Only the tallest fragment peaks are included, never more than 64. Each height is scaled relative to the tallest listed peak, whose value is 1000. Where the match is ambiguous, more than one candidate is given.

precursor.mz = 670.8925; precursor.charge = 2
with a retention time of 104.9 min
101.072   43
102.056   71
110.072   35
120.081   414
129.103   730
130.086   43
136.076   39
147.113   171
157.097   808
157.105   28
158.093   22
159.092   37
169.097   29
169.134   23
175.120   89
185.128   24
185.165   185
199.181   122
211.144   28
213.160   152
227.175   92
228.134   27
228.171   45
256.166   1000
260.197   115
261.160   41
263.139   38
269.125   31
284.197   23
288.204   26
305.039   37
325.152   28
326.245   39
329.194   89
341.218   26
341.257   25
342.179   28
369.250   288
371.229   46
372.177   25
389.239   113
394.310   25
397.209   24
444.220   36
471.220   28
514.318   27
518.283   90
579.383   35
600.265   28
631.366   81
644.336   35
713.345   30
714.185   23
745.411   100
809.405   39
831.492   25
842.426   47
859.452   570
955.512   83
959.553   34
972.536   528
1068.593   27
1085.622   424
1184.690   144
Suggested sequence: [Carbamyl]-IVILNNLEELK
Conf.: confident, 99%
PTMs: carbamylation on the N-terminus | Monoisotopic mass: 1339.7711 Da | Precursor error: -0.5 ppm | Precursor neutral mass: 1339.770 Da | Residues whose order the peaks leave open: none
Labelled peaks: b2 (256.17) | b1 (157.10) | a1 (129.10) | y7 (859.45) | y8 (972.54) | y9 (1085.62) | b3 (369.25) | internal VI-CO (185.17) | y1 (147.11) | internal VI (213.16) | y10 (1184.69) | internal IL-CO (199.18) | y2 (260.20) | y3 (389.24) | y6 (745.41) | internal IL (227.18) | y4 (518.28) | y8-NH3 (955.51) | y5 (631.37) | Imm-E (102.06) | y7-NH3 (842.43) | y3-H2O (371.23) | a2 (228.17) | y1-NH3 (130.09) | internal VIL (326.25) | internal LNN (342.18) | internal NNLE (471.22) | internal LN (228.13) | y9-NH3 (1068.59) | internal ILN (341.22) | a3 (341.26) | internal LEE (372.18)

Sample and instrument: Species of origin: Homo sapiens. The sample: material: kidney tissue; method: LC-MS/MS, Q Exactive HF. Enzyme used for proteolysis: trypsin. Peptide fragmentation: HCD.